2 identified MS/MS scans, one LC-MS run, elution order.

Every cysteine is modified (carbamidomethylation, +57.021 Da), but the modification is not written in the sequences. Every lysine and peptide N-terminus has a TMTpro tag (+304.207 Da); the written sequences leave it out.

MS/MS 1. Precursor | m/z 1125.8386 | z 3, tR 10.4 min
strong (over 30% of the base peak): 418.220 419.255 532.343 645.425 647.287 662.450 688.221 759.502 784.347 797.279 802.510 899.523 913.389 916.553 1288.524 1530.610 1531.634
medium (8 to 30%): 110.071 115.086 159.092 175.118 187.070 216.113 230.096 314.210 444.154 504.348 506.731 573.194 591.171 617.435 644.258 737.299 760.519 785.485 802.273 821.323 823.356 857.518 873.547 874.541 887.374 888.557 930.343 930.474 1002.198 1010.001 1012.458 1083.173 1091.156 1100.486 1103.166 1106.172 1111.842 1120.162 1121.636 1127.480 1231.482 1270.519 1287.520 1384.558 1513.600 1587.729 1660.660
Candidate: NLLR[Deamidated]NPCGEEDLEGWCDVEHGGDGWR
Posterior probability: 0.90
Modifications: citrullination on R4 | Elemental formula: C136[13C]7H212N40[15N]2O49S2 | Precursor error: -1.9 ppm | Cleavages seen: 15 of 25 | Protein match: F-box only protein 2 (FBXO2, Q9UK22) | Protein positions: 122-147
Fragment assignments: imm H 110.071, imm W 159.092, y1+ 175.118, int. GE 187.070, y3+ 418.220, b1+ 419.255, int. PCGE 444.154, a2+ 504.348, y9++ 506.731, b2+ 532.343, int. PCGEE 573.194, a3+ 617.435, y11++ 644.258, b3+ 645.425, y6+ 647.287, int. PCGEED 688.221, y12++ 737.299, y7+ 784.347, b4-NH3+ 785.485, b4+ 802.510, y14-H2O++ 821.323, a5+ 888.557, b5-NH3+ 899.523, y8+ 913.389, b5+ 916.553, y9+ 1012.458, precursor-NH3+++ 1120.162, y10+ 1127.480, y11+ 1287.520, y11+ isotope 1288.524, y13-NH3+ 1513.600, y13+ 1530.610

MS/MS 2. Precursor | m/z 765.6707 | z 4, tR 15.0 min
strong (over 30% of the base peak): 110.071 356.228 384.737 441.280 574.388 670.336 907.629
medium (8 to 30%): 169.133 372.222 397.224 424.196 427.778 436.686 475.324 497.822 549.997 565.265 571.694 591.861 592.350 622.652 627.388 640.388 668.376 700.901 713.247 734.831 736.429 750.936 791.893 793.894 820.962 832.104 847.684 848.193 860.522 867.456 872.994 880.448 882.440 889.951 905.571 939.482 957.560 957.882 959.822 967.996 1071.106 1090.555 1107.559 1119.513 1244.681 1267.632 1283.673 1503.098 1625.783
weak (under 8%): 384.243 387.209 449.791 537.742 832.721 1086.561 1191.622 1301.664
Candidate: AVVHGILMGVPVPFPIPEPDGCK, carrying a sodium ion in place of a proton (+21.982 Da) at an undetermined site
Posterior probability: 0.90
Protein match: NPC intracellular cholesterol transporter 2 (NPC2, P61916) | Protein positions: 72-94
Fragment assignments: imm H 110.071, b4++ 356.228, b5++ 384.737, b6++ 441.280, b2+ 475.324, b7++ 497.822, b3+ 574.388, b9++ 591.861, y3+ 668.376, y11++ 791.893, y5+ 880.448, y13++ 889.951, y14++ 939.482, b16-H2O++ 957.560, y15++ 967.996

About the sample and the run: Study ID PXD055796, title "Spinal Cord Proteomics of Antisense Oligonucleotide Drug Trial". The analysed material came from Homo sapiens. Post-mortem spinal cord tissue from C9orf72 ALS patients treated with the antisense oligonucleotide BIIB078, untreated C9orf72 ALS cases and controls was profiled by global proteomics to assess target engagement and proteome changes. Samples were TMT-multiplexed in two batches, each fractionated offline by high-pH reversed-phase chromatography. Sample conditions: run type: fraction series; material: spinal cord tissue; extract: high-pH reversed-phase peptide fraction; fraction: 43. Enzyme used for proteolysis: trypsin. Precursors were fragmented using HCD; instrument: Orbitrap Astral.